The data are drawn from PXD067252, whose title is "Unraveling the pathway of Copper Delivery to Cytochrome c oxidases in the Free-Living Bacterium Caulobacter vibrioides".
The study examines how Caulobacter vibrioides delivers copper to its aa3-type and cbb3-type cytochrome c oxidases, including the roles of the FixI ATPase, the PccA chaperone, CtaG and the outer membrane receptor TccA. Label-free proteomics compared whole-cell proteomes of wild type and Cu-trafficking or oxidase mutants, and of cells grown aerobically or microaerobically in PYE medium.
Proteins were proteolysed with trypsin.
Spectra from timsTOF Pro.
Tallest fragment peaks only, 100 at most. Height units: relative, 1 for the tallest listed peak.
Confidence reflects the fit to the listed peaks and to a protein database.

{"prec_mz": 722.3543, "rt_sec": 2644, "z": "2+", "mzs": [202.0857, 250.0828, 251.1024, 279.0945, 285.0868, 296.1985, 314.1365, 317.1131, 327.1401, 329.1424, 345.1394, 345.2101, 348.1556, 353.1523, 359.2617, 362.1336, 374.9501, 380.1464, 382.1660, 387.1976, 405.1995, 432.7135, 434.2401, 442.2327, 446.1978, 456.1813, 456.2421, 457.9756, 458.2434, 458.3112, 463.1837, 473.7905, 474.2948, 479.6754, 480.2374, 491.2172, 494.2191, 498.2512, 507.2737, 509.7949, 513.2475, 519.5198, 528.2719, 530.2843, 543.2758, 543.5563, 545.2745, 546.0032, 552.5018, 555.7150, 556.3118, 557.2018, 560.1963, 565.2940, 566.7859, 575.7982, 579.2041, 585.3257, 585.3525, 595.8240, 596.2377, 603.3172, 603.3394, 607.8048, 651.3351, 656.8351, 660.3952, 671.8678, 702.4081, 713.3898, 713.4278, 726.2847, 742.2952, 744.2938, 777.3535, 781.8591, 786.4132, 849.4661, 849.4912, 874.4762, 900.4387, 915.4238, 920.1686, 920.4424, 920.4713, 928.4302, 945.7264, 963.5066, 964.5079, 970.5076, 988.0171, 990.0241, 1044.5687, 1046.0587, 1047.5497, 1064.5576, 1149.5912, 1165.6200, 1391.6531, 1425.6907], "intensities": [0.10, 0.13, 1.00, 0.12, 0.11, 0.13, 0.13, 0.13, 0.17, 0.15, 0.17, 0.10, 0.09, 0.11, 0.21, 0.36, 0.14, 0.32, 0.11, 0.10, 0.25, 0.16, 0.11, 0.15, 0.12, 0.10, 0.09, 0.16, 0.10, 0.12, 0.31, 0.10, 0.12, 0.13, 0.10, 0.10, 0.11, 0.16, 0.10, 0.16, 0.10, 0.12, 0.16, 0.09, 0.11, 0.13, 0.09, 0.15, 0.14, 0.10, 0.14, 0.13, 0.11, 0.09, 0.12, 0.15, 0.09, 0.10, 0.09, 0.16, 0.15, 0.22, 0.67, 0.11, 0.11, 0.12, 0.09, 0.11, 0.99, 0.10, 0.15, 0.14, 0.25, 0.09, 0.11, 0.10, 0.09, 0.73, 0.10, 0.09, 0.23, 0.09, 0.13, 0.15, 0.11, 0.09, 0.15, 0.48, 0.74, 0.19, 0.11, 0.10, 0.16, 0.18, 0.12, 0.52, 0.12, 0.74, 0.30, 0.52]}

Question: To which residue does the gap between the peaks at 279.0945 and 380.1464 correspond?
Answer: Between the peaks lies a gap of 101.0519, matching threonine (T), for which the residue mass is 101.0477.

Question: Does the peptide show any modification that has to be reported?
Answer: Negative.

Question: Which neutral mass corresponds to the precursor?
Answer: That works out to 1442.694 Da: (m/z − 1.00728) × 2.

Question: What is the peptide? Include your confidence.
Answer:
  DYTTNFVEDLVK | confident

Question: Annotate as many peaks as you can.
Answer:
- a(2), 251.1024
- b(2), 279.0945
- y(3), 359.2617
- b(3)-H2O, 362.1336
- b(3), 380.1464
- b(4)-H2O, 463.1837
- y(4), 474.2948
- y(5)-H2O, 585.3257
- y(5), 603.3394
- y(6), 702.4081
- b(6), 742.2952
- y(7), 849.4661
- y(8), 963.5066
- y(9)-NH3, 1047.5497
- y(9), 1064.5576
- y(10), 1165.6200

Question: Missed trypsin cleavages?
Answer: Missed cleavages: none.

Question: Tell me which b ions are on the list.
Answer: b2, b3 and b6.